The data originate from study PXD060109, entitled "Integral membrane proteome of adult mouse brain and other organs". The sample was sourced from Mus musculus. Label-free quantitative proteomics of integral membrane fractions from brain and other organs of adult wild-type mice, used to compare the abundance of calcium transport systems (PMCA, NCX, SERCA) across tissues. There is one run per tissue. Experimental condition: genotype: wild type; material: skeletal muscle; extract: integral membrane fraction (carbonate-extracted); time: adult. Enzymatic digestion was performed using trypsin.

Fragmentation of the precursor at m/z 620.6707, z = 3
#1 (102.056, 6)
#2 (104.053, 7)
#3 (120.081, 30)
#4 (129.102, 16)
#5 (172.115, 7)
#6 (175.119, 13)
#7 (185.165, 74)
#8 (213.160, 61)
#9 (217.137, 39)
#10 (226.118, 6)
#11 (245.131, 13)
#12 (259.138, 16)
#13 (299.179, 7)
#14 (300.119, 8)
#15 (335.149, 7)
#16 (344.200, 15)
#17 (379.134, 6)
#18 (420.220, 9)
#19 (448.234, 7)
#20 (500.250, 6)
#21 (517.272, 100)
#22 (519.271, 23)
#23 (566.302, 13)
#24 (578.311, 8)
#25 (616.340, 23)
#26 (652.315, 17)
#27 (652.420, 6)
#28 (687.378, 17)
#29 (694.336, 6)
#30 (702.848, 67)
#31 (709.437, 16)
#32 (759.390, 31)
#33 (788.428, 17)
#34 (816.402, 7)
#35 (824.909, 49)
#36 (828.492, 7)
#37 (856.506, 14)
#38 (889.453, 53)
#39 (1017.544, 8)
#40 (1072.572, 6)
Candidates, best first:
- VRLPSVGFSETAVPGSTR, 0.99
Molecular formula: C81H134N24O26
Theoretical neutral mass: 1858.9901 Da
Error: +0.1 ppm
Bonds covered: 9 of 17
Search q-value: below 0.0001
Taxon: Mus musculus
Observed mass: 1858.990 Da
Assigned peaks:
517.272: y5
120.081: b2-17^2
616.340: y6
788.428: y8
687.378: y7
709.437: b7
259.138: y5^2
856.506: b8
175.119: y1
420.220: y4
578.311: b11-18^2
500.250: y5-17
652.420: b6
102.056: immonium E
1072.572: b10